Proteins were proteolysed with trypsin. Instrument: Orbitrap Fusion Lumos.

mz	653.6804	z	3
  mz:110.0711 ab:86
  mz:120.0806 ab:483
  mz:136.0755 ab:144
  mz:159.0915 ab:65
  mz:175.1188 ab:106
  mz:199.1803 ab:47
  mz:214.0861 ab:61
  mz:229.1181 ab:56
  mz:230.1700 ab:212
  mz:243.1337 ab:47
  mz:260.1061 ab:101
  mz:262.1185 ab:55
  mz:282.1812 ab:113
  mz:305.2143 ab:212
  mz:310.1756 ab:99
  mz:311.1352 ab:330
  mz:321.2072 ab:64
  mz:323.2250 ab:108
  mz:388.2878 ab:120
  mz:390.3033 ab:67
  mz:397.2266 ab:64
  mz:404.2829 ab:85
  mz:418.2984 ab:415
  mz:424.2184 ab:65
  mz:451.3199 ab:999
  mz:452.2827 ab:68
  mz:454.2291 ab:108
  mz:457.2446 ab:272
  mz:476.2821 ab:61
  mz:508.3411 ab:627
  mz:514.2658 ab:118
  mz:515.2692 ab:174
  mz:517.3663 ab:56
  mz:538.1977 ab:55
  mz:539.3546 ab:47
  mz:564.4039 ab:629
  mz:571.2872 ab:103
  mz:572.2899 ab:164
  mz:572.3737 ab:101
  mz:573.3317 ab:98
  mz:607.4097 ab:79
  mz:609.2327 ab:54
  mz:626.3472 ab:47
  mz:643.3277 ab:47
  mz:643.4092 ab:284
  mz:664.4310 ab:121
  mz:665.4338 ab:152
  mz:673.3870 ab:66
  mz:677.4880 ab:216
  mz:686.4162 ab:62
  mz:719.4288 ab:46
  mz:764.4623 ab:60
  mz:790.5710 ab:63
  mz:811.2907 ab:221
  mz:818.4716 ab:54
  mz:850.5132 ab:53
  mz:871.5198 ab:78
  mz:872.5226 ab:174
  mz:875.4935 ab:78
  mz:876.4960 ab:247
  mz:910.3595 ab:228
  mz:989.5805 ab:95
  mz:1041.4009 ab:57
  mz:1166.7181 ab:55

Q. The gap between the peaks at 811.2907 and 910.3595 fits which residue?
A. Spacing 99.0688 -> valine (V), residue mass 99.0684.

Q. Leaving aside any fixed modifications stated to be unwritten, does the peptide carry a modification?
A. Yes, the following: oxidation on M2 and a TMTpro tag on K14.

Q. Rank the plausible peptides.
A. {"FM(ox)QDASDVMQLLLK(tmtpro)": "high, 99%"}

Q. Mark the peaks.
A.
| m/z | ion |
|---|---|
| 451.3199 | y1 |
| 564.4039 | y2 |
| 677.4880 | y3 |
| 790.5710 | y4 |
| 538.1977 | b4 |
| 609.2327 | b5 |
| 811.2907 | b7 |
| 910.3595 | b8 |
| 1041.4009 | b9 |
| 120.0806 | immonium F |
| 305.2143 | tag ion |

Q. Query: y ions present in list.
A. y1, y2, y3 and y4.